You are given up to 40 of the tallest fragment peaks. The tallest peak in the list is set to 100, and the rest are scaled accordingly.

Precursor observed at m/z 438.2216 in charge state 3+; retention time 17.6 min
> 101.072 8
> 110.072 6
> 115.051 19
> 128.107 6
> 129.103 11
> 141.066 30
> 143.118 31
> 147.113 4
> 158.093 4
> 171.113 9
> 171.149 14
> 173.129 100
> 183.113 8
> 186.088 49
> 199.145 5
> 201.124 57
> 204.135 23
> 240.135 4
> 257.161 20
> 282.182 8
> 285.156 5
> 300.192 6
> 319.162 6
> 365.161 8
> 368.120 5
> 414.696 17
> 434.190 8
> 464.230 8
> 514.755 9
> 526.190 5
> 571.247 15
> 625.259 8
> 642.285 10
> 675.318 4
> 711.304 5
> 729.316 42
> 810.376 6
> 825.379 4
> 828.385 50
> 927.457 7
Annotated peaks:
H immonium 110.072
b2 115.051
y1-H2O 129.103
internal AV-CO 143.118
y1 147.113
a3 158.093
internal AV 171.113
internal VV-CO 171.149
internal VT-CO 173.129
internal VT-H2O 183.113
b3 186.088
internal VV 199.145
internal VT 201.124
y2 204.135
a4 257.161
internal VTV-H2O 282.182
b4 285.156
internal VTV 300.192
y3 319.162
y7++ 365.161
internal HDD 368.120
y8++ 414.696
y4 434.190
y9++ 464.230
y10++ 514.755
y5 571.247
y6-NH3 625.259
y6 642.285
y7-H2O 711.304
y7 729.316
y8-H2O 810.376
y8 828.385
y9 927.457
Sequences that fit:
1) GGAVTVVSAHDDGK 99%
Modifications: none; Calculated monoisotopic mass: 1311.6419 Da; Precursor error: +0.8 ppm; Share of listed intensity explained: 91%; Bonds covered: 12 of 13; Protein's organism: Paracoccus denitrificans; Residues the ladder does not order: none

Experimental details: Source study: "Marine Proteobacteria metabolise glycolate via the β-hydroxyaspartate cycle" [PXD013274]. Species of origin: Paracoccus denitrificans PD1222. Mid-exponential cells in minimal medium with succinate or glycolate; SDS lysis with heat and sonication, TCEP reduction, iodoacetamide alkylation, SP3 cleanup, trypsin digestion, C18 desalting; LC-MS/MS on Q Exactive. Recorded for this sample: strain: PD1222; material: cells; time: mid-exponential phase; extract: SDS lysate, tryptic peptides (SP3). Proteolytic enzyme: trypsin. The experiment used Q Exactive as its mass spectrometer.